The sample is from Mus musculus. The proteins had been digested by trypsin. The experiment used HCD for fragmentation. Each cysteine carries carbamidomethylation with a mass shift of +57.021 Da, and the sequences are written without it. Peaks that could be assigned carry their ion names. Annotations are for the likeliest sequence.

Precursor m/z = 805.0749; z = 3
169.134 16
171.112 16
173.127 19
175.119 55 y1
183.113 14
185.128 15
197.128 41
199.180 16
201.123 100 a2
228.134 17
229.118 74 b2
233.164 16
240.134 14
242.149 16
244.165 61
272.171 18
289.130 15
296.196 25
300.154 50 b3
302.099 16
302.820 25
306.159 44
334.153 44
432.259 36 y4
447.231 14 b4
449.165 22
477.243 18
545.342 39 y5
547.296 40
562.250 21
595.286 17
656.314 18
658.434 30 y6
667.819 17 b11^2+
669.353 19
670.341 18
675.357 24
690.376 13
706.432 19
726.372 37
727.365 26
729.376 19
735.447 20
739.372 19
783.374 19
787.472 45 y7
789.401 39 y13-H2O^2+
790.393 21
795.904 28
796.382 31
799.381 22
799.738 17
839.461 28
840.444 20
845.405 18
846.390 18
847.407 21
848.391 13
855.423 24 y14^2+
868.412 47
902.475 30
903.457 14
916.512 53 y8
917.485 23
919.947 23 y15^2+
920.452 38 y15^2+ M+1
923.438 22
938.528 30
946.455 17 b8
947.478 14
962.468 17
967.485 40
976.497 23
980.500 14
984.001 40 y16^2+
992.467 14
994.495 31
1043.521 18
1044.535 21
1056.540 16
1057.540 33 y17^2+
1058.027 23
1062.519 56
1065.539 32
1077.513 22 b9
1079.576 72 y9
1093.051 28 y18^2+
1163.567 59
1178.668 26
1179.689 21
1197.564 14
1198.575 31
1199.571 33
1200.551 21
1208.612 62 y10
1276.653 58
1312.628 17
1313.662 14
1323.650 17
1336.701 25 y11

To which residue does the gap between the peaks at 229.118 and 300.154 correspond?
Taking the difference yields 71.036, in agreement with alanine (A), residue mass 71.037.

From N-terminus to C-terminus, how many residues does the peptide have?
Its length is 20 residues.

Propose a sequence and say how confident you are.
DLAFKENQMKEYEELLASVR - 99%

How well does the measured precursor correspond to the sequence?
Calculation gives m/z 805.0738, hence an error of +1.4 ppm.

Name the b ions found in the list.
b2, b3, b4, b8, b9 and b11.

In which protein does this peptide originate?
Protein POF1B (Pof1b, Q8K4L4), residues 360 to 379.